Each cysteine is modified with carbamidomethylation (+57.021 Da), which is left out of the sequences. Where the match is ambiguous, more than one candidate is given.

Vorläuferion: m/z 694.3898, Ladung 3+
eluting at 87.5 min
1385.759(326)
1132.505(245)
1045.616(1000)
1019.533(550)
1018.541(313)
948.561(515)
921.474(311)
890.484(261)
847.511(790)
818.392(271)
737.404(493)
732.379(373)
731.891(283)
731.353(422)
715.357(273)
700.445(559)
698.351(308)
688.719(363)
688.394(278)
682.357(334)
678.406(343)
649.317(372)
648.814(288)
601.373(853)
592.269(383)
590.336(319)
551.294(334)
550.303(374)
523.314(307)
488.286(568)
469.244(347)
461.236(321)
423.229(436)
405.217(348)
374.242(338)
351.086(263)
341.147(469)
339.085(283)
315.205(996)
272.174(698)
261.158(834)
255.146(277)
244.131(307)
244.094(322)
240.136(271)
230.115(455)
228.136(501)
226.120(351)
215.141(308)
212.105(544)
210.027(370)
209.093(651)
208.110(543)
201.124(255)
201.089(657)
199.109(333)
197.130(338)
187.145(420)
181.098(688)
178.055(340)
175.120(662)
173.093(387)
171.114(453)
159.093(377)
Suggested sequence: QPLTQKPNEPTFVLNLNK
How sure: 99%
PTMs: none; Molecular formula: C94H153N25O28; Calculated mass: 2080.1317 Da; Mass error: +7.6 ppm; Bonds covered: 10 of 17; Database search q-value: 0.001; Protein's organism: Bombyx mori; Observed mass: 2080.148 Da
Assigned peaks:
1385.759(326) y12
1132.505(245) n/a
1045.616(1000) y9
1019.533(550) b9-NH3
1018.541(313) b9-H2O
948.561(515) y8
921.474(311) n/a
890.484(261) b8-NH3
847.511(790) y7
818.392(271) n/a
737.404(493) n/a
732.379(373) b13-NH3(2+)
731.891(283) b13-H2O(2+)
731.353(422) n/a
715.357(273) n/a
700.445(559) y6
698.351(308) n/a
688.719(363) p-NH3(3+)
688.394(278) p-H2O(3+)
682.357(334) b12-H2O(2+)
678.406(343) b6-H2O
649.317(372) n/a
648.814(288) n/a
601.373(853) y5
592.269(383) n/a
590.336(319) n/a
551.294(334) b5-NH3
550.303(374) b5-H2O
523.314(307) y9(2+)
488.286(568) y4
469.244(347) internal KPNE
461.236(321) n/a
423.229(436) b4-NH3
405.217(348) n/a
374.242(338) y3
351.086(263) n/a
341.147(469) internal PNE
339.085(283) n/a
315.205(996) n/a
272.174(698) n/a
261.158(834) y2
255.146(277) n/a
244.131(307) y2-NH3
244.094(322) internal NE
240.136(271) n/a
230.115(455) internal TQ
228.136(501) internal LN
226.120(351) b2
215.141(308) internal LT
212.105(544) internal PN
210.027(370) n/a
209.093(651) b2-NH3
208.110(543) b2-H2O
201.124(255) n/a
201.089(657) n/a
199.109(333) internal PT
197.130(338) internal LT-H2O
187.145(420) internal LT-CO
181.098(688) internal PT-H2O
178.055(340) n/a
175.120(662) n/a
173.093(387) n/a
171.114(453) internal PT-CO
159.093(377) n/a

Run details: The biological source of the sample is Bombyx mori. Conditions of this sample: material: whole animal; time: egg, freshly laid (white); stage: egg. enzyme=trypsin. The instrument was Orbitrap Exploris 480, and the fragmentation method was HCD.